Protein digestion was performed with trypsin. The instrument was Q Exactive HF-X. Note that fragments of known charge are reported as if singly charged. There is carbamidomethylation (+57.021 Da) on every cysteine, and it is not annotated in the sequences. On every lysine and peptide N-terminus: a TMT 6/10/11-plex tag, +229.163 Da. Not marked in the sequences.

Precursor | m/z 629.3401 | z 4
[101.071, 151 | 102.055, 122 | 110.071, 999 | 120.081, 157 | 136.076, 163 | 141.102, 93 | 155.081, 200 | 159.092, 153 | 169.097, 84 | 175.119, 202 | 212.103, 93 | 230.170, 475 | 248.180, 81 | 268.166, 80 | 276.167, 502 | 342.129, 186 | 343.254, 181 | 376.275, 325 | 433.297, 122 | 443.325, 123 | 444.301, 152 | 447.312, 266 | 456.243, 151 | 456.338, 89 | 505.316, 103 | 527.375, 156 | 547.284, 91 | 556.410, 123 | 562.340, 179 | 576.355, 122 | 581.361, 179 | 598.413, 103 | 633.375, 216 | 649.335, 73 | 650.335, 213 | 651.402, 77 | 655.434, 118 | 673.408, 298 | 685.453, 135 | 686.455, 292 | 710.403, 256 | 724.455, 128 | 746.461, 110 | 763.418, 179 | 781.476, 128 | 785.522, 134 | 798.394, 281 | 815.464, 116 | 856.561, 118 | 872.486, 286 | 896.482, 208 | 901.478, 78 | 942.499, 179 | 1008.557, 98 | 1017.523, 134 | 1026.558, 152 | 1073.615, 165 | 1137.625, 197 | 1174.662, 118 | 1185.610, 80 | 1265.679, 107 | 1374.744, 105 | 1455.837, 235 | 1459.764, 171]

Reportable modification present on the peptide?
No, nothing to report.

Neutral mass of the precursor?
The expression (m/z − 1.00728) × 4 evaluates to 2513.331 Da.

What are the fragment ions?
175.119 [y1 +R], 276.167 [y2 +T], 547.284 [y5 +GVD], 942.499 [y9], 444.301 [b2 +TL], 581.361 [b3 +H], 710.403 [b4 +E], 896.482 [b5 +W], 1137.625 [b7 +LQ], 1265.679 [b8 +Q], 1459.764 [b10 +HG], 268.166 [internal GIP], 101.071 [immonium Q], 102.055 [immonium E], 110.071 [immonium H], 159.092 [immonium W], 230.170 [cleaved tag]

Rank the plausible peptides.
TLHEWLQQHGIPGLQGVDTR
Assignment confidence: 98%

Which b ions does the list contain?
b2, b3, b4, b5, b7, b8 and b10.

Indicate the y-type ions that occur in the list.
y1, y2, y5 and y9.